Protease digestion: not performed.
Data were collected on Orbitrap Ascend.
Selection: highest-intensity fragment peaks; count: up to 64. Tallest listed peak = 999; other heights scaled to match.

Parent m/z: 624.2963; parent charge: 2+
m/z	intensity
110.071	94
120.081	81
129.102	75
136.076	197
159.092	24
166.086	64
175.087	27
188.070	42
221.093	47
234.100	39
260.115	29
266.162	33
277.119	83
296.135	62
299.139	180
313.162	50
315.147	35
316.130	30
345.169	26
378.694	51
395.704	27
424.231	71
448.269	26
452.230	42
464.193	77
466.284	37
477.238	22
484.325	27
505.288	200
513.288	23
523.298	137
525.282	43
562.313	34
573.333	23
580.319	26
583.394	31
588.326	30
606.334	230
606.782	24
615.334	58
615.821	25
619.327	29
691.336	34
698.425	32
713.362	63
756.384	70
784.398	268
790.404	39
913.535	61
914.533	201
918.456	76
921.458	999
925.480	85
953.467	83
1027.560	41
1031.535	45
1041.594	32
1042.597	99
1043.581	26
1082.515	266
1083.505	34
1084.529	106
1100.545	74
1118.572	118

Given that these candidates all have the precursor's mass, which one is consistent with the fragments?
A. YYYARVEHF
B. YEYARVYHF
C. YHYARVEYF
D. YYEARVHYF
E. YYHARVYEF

Choice E, YYHARVYEF.

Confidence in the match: high, 99%
Assigned peaks:
H immonium 110.071
F immonium 120.081
Y immonium 136.076
y1 166.086
y2-H2O 277.119
a2 299.139
b6^2 395.704
y7-H2O^2 452.230
b3 464.193
b7^2 477.238
b5 691.336
y5 713.362
y6 784.398
b6 790.404
y7 921.458
b7 953.467
b8 1082.515
y8 1084.529